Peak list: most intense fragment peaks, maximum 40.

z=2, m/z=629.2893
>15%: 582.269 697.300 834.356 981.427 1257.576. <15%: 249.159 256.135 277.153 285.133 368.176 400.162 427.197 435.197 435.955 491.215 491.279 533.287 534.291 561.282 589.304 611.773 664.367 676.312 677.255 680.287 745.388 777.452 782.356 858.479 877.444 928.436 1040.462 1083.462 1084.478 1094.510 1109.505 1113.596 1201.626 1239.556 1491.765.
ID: YIFHN(deam)FMER 0.99
PTMs: deamidation on N5
Molecular formula: C59H80N14O15S
Theoretical neutral mass: 1256.5648 Da
Intensity explained: 79%
Bonds covered: 7 of 8
Protein: Inter-alpha-trypsin inhibitor heavy chain H4 (ITIH4, Q14624)
Position in protein: 538-546
Organism: Homo sapiens
Order taken from the database: M7-E8
Ions assigned: y_3 (435.197) | y_4 (582.269) | y_5 (697.300) | y_6 (834.356) | y_7 (981.427) | y_7++ (491.215) | y_8 (1094.510) | b_2 (277.153) | b_4 (561.282) | b_5 (676.312) | b_8 (1083.462) | a_2 (249.159) | a_4 (533.287) | p (1257.576) | FH internal (285.133) | FHN(deam) internal (400.162)

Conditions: The sample was prepared from Homo sapiens. Proteolysis was carried out with trypsin. Recorded on timsTOF Pro. Note that fragments of known charge are reported as if singly charged.